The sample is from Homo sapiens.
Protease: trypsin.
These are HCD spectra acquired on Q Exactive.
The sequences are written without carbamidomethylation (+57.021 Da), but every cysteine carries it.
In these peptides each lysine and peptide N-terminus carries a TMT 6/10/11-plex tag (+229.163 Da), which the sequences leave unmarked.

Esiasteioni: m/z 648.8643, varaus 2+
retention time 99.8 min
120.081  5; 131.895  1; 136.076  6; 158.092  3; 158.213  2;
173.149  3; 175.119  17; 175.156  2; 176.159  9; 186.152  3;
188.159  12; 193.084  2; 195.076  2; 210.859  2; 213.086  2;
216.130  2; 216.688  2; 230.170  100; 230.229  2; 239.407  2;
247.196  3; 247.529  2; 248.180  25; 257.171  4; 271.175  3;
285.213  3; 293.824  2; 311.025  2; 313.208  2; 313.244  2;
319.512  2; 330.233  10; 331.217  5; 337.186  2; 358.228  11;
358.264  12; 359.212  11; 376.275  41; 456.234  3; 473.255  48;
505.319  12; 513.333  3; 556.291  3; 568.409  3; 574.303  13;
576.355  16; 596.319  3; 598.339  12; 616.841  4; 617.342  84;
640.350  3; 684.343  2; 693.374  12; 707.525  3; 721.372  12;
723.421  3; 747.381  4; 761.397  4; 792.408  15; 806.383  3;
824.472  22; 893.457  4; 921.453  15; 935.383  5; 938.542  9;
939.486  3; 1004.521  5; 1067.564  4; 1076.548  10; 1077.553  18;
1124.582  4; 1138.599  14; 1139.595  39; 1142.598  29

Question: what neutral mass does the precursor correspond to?
From (m/z − 1.00728) × 2 we get 1295.714 Da.

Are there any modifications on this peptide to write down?
No, nothing to report.

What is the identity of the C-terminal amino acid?
K (lysine).

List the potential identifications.
QDTFAEK
Probability: 99%
Next best: -

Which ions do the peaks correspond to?
  120.081 Imm-F
  230.170 intact tag
  330.233 a1
  358.228 b1
  358.264 y1-H2O
  376.275 y1
  456.234 b2-NH3
  473.255 b2
  505.319 y2
  556.291 b3-H2O
  574.303 b3
  576.355 y3
  640.350 precursor-NH3(2+)
  693.374 a4
  721.372 b4
  723.421 y4
  792.408 b5
  824.472 y5
  893.457 a6
  921.453 b6

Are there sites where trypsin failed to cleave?
No, none.

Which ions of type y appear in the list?
y1, y2, y3, y4 and y5.

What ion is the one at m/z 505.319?
The peak at m/z 505.319 belongs to y2, i.e. the last 2 residues (EK), charge 1+.

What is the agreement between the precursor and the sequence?
The calculated m/z equals 648.8636; accordingly, the error equals +1.0 ppm.